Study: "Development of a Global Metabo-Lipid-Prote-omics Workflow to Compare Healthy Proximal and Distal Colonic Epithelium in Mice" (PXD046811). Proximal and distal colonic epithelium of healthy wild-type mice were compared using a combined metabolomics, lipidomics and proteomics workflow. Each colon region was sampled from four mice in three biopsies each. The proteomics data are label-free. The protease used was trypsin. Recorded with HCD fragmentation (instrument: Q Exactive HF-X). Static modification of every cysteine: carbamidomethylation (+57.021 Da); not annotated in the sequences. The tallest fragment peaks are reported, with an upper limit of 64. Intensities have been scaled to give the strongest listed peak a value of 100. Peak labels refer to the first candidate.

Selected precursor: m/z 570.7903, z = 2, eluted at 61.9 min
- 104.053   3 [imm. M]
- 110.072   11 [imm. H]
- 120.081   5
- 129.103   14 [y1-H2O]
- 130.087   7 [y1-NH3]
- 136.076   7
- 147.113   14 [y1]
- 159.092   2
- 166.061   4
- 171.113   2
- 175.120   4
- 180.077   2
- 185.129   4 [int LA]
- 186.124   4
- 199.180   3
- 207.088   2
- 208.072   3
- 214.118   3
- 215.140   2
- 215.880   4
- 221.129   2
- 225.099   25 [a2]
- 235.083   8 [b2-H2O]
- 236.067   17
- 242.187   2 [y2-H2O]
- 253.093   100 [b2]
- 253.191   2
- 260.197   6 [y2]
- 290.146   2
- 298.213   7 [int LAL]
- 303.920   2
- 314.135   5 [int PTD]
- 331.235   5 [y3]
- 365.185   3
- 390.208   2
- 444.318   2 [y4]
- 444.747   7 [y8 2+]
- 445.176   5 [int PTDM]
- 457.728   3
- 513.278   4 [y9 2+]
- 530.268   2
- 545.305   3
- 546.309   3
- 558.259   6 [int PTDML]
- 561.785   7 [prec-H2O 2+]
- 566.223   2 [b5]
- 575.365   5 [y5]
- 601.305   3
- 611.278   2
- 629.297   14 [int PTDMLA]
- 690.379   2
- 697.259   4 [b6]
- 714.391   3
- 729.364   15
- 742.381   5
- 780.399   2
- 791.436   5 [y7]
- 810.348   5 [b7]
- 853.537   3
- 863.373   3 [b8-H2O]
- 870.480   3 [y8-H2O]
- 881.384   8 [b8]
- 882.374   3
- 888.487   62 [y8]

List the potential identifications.
DHPTDMLALK (confident, 99%)

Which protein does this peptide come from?
Tetratricopeptide repeat protein 38 (Ttc38, A3KMP2), residues 133 to 142.

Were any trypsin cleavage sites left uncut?
No missed cleavages.